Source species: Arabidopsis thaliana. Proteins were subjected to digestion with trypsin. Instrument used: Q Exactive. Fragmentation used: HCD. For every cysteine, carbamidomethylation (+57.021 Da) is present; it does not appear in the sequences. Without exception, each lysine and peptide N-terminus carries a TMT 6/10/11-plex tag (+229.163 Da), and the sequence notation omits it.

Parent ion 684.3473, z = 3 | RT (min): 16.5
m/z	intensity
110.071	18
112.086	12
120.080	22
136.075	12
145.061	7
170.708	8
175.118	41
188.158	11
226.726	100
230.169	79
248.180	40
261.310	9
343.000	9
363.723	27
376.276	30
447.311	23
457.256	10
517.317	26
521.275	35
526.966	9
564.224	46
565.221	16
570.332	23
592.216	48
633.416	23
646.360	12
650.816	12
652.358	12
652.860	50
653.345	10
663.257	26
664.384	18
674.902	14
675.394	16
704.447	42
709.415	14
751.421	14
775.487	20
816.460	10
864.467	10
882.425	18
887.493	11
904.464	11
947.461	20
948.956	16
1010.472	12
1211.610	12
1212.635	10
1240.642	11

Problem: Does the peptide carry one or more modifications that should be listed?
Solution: No, none to report.

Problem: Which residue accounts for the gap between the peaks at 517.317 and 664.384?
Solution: The spacing of 147.067 matches phenylalanine (F), whose residue mass is 147.068.

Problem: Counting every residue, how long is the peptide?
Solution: The peptide is 17 residues long.

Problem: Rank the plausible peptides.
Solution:
- SSLFSSGDEADRPANIR: secure

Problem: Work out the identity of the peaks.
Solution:
| m/z | ion |
|---|---|
| 112.086 | immonium R-NH3 |
| 120.080 | immonium F |
| 175.118 | y1 |
| 230.169 | cleaved tag |
| 363.723 | y6++ |
| 517.317 | b3 |
| 521.275 | y9++ |
| 570.332 | y5 |
| 650.816 | y12++ |
| 664.384 | b4 |
| 709.415 | y6-NH3 |
| 751.421 | b5 |
| 882.425 | b15++ |